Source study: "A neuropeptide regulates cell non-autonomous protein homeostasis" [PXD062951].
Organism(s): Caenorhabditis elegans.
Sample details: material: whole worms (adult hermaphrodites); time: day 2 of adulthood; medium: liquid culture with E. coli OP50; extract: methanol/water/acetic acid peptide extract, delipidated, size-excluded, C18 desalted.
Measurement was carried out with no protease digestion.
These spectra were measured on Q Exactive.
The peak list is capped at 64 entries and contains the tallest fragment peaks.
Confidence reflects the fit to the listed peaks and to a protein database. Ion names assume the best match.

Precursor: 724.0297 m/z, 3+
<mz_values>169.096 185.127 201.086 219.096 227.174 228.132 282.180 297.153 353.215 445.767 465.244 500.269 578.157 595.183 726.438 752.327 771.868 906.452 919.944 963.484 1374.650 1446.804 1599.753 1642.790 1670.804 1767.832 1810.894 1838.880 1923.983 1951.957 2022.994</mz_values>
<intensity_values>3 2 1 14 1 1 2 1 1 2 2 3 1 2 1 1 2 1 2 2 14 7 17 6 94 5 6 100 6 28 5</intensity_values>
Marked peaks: 219.10 y2; 500.27 y5; 752.33 b8; 1374.65 b13; 771.87 b15 2+; 1599.75 b16; 1670.80 b17; 1767.83 b18; 1838.88 b19; 919.94 b19 2+; 1951.96 b20; 2022.99 b21; 201.09 y2-H2O; 1923.98 y19-H2O; 1642.79 a17; 1810.89 a19; 169.10 internal-PA; 185.13 internal-AI; 282.18 internal-PAI; 297.15 internal-PAGA; 353.22 internal-APAI; 465.24 internal-PAGAPA
Best hit: GGNSEGHLGYRFVPAGAPAIAE
Confidence: good, 90%
Chemical formula: C96H144N28O30
Calculated monoisotopic mass: 2169.0603 Da
Explained intensity: 94%
Protein: FMRF-Like Peptide (flp-28, Q7YWT6)
Position in protein: 36-57
Taxon: Caenorhabditis elegans
Order not shown by the fragments: G1-L8, G9-V13, P14-A15